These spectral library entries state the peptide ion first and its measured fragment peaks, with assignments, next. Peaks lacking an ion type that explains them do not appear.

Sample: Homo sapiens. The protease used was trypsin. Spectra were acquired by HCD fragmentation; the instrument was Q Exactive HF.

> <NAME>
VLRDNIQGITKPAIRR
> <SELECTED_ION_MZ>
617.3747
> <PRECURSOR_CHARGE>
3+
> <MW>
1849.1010
mass/charge, RA, Ion
157.108, 6, y1-H2O
175.120, 64, y1
185.165, 9, a2
212.139, 6, int(TK-H2O)
230.150, 27, int(TK)
306.701, 34, y5++
369.260, 6, b3
370.750, 9, y6++
421.272, 11, y7++
438.282, 9, int(PAIR)
456.294, 12, a4
484.289, 7, b4
506.324, 7, y9++
595.372, 22, y5-NH3
598.338, 13, b5
611.373, 26, precursor-H2O+++
611.702, 73, precursor-NH3+++
612.392, 100, y5
683.424, 7, a6
683.918, 11, y12++
711.418, 14, b6
740.492, 6, y6
741.434, 14, y13++
810.973, 19, y14-NH3++
824.514, 11, y7-NH3
838.506, 35, b15++
841.541, 15, y7
867.513, 15, y15-NH3++
896.497, 36, b8
981.586, 23, a9
1009.585, 31, b9
1082.635, 8, a10
1110.628, 27, b10
1238.722, 15, b11
//
Assignment confidence: 99%